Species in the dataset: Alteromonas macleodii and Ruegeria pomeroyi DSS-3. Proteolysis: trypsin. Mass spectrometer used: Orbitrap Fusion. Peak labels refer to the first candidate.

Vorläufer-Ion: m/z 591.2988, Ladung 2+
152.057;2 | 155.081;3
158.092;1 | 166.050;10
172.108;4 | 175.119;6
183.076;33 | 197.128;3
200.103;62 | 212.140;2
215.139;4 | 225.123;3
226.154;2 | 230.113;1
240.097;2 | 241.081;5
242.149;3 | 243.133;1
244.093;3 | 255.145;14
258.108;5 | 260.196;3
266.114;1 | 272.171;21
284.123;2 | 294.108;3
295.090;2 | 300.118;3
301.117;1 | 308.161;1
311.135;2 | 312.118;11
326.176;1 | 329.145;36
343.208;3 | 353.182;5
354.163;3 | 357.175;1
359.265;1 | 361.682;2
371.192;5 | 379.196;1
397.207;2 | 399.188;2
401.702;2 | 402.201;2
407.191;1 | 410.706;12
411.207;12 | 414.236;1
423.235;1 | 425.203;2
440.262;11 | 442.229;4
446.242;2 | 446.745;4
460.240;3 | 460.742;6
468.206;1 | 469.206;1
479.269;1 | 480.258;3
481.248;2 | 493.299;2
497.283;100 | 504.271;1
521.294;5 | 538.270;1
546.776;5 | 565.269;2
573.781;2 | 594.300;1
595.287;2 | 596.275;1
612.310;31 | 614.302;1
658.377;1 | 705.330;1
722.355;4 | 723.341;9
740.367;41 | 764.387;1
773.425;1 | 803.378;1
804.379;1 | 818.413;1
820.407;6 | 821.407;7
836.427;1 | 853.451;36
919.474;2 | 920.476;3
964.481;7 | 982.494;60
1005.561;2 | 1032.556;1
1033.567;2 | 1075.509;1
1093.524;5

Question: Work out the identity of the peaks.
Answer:
m/z 175.119: y1
m/z 272.171: y2
m/z 343.208: y3
m/z 440.262: y4
m/z 497.283: y5
m/z 612.310: y6
m/z 740.367: y7
m/z 853.451: y8
m/z 982.494: y9
m/z 200.103: b2
m/z 329.145: b3
m/z 442.229: b4
m/z 158.092: y1-17
m/z 255.145: y2-17
m/z 423.235: y4-17
m/z 480.258: y5-17
m/z 594.300: y6-18
m/z 595.287: y6-17
m/z 722.355: y7-18
m/z 723.341: y7-17
m/z 361.682: y7-18(2+)
m/z 836.427: y8-17
m/z 964.481: y9-18
m/z 1093.524: y10-17
m/z 546.776: y10-18(2+)
m/z 183.076: b2-17
m/z 311.135: b3-18
m/z 312.118: b3-17
m/z 425.203: b4-17
m/z 172.108: a2
m/z 414.236: a4
m/z 155.081: int(GP)
m/z 215.139: int(EL-28)
m/z 225.123: int(EL-18)
m/z 230.113: int(QE-28)
m/z 240.097: int(QE-18)
m/z 242.149: int(LQ)
m/z 243.133: int(EL)
m/z 244.093: int(QD)
m/z 258.108: int(QE)
m/z 301.117: int(QDG)
m/z 353.182: int(QEL-18)
m/z 357.175: int(LQD)
m/z 371.192: int(QEL)

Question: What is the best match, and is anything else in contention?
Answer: AQELQDGPAPR
ID confidence: 0.99
Likely co-fragmented peptide: RLNHPSDVLK/2 at m/z 589.84, with y2 260.196, y3 359.265, b4 521.294, y6 658.377, b7 820.407, b8 919.474, b9 1032.556